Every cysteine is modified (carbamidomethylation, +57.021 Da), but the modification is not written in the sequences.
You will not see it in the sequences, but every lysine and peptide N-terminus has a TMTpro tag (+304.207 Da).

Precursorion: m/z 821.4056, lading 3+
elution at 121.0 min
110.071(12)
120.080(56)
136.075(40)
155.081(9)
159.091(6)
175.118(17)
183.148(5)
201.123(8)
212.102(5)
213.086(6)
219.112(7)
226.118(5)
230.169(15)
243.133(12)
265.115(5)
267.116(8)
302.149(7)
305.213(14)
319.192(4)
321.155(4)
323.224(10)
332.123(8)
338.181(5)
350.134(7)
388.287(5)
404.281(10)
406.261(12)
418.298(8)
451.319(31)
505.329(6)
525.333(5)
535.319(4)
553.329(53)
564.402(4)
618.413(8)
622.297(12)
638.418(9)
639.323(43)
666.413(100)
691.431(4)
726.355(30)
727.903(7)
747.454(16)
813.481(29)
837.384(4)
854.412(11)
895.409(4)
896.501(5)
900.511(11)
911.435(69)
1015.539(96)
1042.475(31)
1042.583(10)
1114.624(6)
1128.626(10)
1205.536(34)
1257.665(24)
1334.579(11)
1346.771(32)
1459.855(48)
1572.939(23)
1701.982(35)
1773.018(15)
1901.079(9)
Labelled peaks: 120.080 [imm. F]; 136.075 [imm. Y]; 155.081 [internal PG]; 175.118 [y1]; 243.133 [internal LE]; 302.149 [internal PGF]; 305.213 [intact tag]; 321.155 [y2-17]; 332.123 [internal FSD-18]; 338.181 [y2]; 350.134 [internal FSD]; 406.261 [b1]; 525.333 [a2]; 535.319 [b2-18]; 553.329 [b2]; 622.297 [y5-17]; 638.418 [a3]; 639.323 [y5]; 666.413 [b3]; 726.355 [y6]; 813.481 [b4]; 837.384 [y7-17]; 854.412 [y7]; 900.511 [b5]; 911.435 [y8]; 1015.539 [b6]; 1042.475 [y9]; 1128.626 [b7]; 1205.536 [y10]; 1257.665 [b8]; 1334.579 [y11]
Call: TFIFSDLEYMGQSPGFYR
Assignment confidence: near certain
Molecular formula: C109[13C]7H165N23[15N]2O32S
Mass error: +0.0 ppm
Explained intensity: 67%
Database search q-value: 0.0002
Protein match: Tryptophan--tRNA ligase, cytoplasmic (Wars1, P32921)
Protein positions: 236-253
Organism: Mus musculus
Precursor neutral mass: 2461.195 Da

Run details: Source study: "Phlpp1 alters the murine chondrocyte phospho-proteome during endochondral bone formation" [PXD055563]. Species: Mus musculus. Recorded for this sample: material: chondrocytes; extract: total protein (unenriched); fraction: 01. The sample was digested using trypsin. The instrument used was Orbitrap Fusion Lumos.